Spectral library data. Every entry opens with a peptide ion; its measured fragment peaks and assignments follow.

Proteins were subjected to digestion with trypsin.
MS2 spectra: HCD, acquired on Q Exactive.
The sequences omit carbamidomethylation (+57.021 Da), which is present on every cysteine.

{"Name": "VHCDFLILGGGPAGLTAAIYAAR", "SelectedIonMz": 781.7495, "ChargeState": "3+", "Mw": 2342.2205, "ions": {"169.097": [12, "internal-PA"], "171.113": [8, "internal-LG"], "173.129": 21, "175.119": [21, "y1"], "199.181": 5, "201.123": 20, "202.082": 6, "212.103": [8, "internal-GGP"], "220.108": 6, "226.119": [24, "internal-GPA"], "228.134": [8, "internal-LGG"], "237.135": [20, "b2"], "244.129": [6, "internal-TAA"], "246.156": [6, "y2"], "277.118": 9, "283.140": [6, "internal-GGPA"], "285.156": [6, "internal-LGGG"], "300.192": 7, "311.208": 12, "317.193": [11, "y3"], "339.203": [9, "internal-PAGL"], "340.162": 10, "357.249": 8, "423.134": [8, "internal-CDF"], "447.232": 8, "472.277": 8, "480.257": [29, "y4"], "512.193": [6, "b4"], "518.268": 15, "536.218": [6, "internal-CDFL"], "587.833": [14, "y12++"], "593.342": [25, "y5"], "599.316": 12, "631.265": [6, "a5"], "659.260": [22, "b5"], "664.378": [44, "y6"], "665.335": 8, "673.277": 9, "735.415": [51, "y7"], "744.349": [13, "a6"], "772.344": [65, "b6"], "779.380": 11, "786.359": 7, "831.521": 6, "836.462": [100, "y8"], "857.432": [9, "a7"], "858.513": 8, "866.411": 21, "885.429": [58, "b7"], "949.547": [31, "y9"], "998.513": [17, "b8"], "1006.568": [74, "y10"], "1013.481": 19, "1055.534": [6, "b9"], "1057.512": 6, "1077.606": [19, "y11"], "1112.558": [7, "b10"], "1142.517": 10, "1169.579": [28, "b11"], "1174.658": [32, "y12"], "1231.680": [6, "y13"], "1288.704": [7, "y14"], "1289.591": 17, "1345.724": [24, "y15"]}}
Chance of being right: 99%

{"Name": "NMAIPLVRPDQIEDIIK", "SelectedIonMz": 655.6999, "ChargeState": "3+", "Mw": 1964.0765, "ions": {"136.076": 11, "143.118": 4, "147.113": [35, "y1"], "153.066": 9, "157.133": [9, "internal-AI-CO"], "159.058": 5, "159.091": 4, "170.092": 48, "171.112": 5, "175.119": 5, "183.149": [11, "internal-IP-CO"], "185.128": [4, "internal-AI"], "197.128": 4, "199.180": 5, "201.123": 5, "203.085": [4, "internal-MA"], "211.144": [9, "internal-IP"], "215.139": 7, "218.096": [37, "a2"], "229.064": [17, "b2-NH3"], "246.090": [100, "b2"], "248.160": 5, "258.090": 12, "260.197": [26, "y2"], "282.091": 4, "283.074": 6, "299.117": [5, "b3-H2O"], "300.101": [15, "b3-NH3"], "300.155": 7, "317.127": [98, "b3"], "318.148": 4, "361.244": 5, "373.280": [10, "y3"], "430.210": [5, "b4"], "466.313": [7, "internal-PLVR"], "488.307": [8, "y4"], "512.632": 6, "524.794": 4, "582.306": 56, "617.296": 5, "638.849": 10, "678.392": [11, "internal-PLVRPD"], "704.375": 5, "719.916": [4, "y12++"], "730.380": 4, "759.931": [4, "y13-NH3++"], "768.442": [89, "y13++"], "806.451": 7, "817.461": 4, "824.984": [15, "y14++"], "852.482": 4, "860.502": [28, "y15++"], "931.012": 4, "931.520": 6, "953.460": 4, "1048.581": 5, "1066.548": 4, "1070.570": [4, "y9"], "1163.604": 48, "1276.689": 26, "1347.727": 14, "1361.779": 5, "1389.774": 12, "1460.809": 5}}
Chance of being right: 99%

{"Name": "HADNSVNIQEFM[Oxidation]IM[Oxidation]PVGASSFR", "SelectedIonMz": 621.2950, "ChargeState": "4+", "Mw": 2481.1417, "ions": {"173.128": 12, "175.119": [14, "y1"], "183.113": 7, "183.149": 17, "200.139": [17, "internal-NI-CO"], "201.123": 15, "207.113": [12, "internal-SF-CO"], "209.103": [14, "b2"], "211.144": 16, "214.086": 8, "217.082": 7, "228.134": [11, "internal-NI"], "234.124": 10, "235.108": [9, "internal-SF"], "242.150": [7, "internal-IQ"], "254.101": [6, "b5-H2O++"], "258.108": [9, "internal-QE"], "262.151": 10, "282.181": 7, "295.111": [9, "internal-FM[Oxidation]"], "297.156": 6, "312.640": [7, "b6++"], "315.166": [9, "internal-VGAS"], "357.249": 7, "375.235": 7, "406.142": [15, "internal-EFM[Oxidation]-H2O"], "424.154": [7, "internal-EFM[Oxidation]"], "438.173": [11, "b4"], "454.278": 8, "496.253": [10, "y4"], "507.195": [34, "b5-H2O"], "513.253": 25, "522.304": 14, "525.205": [54, "b5"], "535.185": 9, "606.261": [14, "b6-H2O"], "624.272": [8, "b6"], "624.312": [57, "y6"], "651.346": 25, "678.369": 17, "695.357": 6, "713.887": 7, "738.316": [45, "b7"], "756.410": 7, "780.388": 32, "784.406": 25, "820.430": [100, "y8"], "851.400": [9, "b8"], "901.415": 10, "903.471": [12, "y9-CH4SO"], "918.468": 7, "919.476": 7, "927.457": 21, "947.469": 20, "967.466": [12, "y9"], "1016.552": [7, "y10-CH4SO"], "1041.500": 19, "1046.526": 30, "1080.549": [8, "y10"], "1111.507": 7, "1128.531": [18, "y20-H2O++"], "1145.594": 18, "1258.674": 6, "1355.732": 11}}
Chance of being right: 99%